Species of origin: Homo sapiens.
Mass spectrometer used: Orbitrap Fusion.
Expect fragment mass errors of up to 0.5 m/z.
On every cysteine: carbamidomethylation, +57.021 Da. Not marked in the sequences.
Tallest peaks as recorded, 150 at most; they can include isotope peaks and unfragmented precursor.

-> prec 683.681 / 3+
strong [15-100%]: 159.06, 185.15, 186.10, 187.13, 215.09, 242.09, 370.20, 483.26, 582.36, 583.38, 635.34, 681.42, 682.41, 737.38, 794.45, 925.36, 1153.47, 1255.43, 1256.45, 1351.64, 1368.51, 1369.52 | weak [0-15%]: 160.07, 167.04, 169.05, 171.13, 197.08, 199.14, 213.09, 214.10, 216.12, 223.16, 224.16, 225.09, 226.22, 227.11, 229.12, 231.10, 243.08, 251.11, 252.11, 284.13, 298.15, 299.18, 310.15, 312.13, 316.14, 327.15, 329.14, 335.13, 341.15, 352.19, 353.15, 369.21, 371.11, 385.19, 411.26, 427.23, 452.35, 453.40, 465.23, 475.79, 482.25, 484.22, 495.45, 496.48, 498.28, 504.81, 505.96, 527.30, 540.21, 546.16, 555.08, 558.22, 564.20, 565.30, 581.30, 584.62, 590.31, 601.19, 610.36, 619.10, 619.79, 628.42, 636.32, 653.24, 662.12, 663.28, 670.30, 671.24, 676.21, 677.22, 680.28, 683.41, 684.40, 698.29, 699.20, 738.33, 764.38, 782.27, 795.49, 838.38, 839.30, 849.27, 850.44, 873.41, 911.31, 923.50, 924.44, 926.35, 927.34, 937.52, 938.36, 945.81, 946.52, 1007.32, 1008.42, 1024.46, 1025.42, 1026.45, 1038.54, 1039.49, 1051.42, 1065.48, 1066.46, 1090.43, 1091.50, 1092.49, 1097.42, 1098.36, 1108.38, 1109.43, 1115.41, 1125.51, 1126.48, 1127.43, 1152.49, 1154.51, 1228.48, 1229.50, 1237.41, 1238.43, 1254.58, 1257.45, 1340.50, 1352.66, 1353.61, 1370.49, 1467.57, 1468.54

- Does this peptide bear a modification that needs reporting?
  Reportable modification: yes; a heavy SILAC label on R18.

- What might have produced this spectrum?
  - GTWESHPETTELVVLQGR[Label:13C(6)15N(4)], 99%

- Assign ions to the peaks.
  185.15 [y1]; 242.09 [y2]; 370.20 [y3]; 483.26 [y4]; 582.36 [y5]; 681.42 [y6]; 794.45 [y7]; 923.50 [y8]; 1254.58 [y11]; 1351.64 [y12]; 698.29 [b6]; 1025.42 [b9]; 1126.48 [b10]; 1255.43 [b11]; 1368.51 [b12]; 1467.57 [b13]; 224.16 [y2-H2O]; 225.09 [y2-NH3]; 352.19 [y3-H2O]; 465.23 [y4-H2O]; 327.15 [b3-H2O]; 680.28 [b6-H2O]; 670.30 [a6]; 371.11 [y3 isotope]; 484.22 [y4 isotope]; 583.38 [y5 isotope]; 682.41 [y6 isotope]; 699.20 [b6 isotope]; 795.49 [y7 isotope]; 1026.45 [b9 isotope]; 1127.43 [b10 isotope]; 1256.45 [b11 isotope]; 1352.66 [y12 isotope]; 1468.54 [b13 isotope]

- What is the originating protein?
  Guanine nucleotide-binding protein-like 1 (GNL1, P36915), residues 528 to 545.

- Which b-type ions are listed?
  b6, b9, b10, b11, b12 and b13.

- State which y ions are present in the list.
  y1, y2, y3, y4, y5, y6, y7, y8, y11 and y12.

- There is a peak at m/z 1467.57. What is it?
  That peak, m/z 1467.57, is b13: the first 13 residues (GTWESHPETTELV), charge 1+.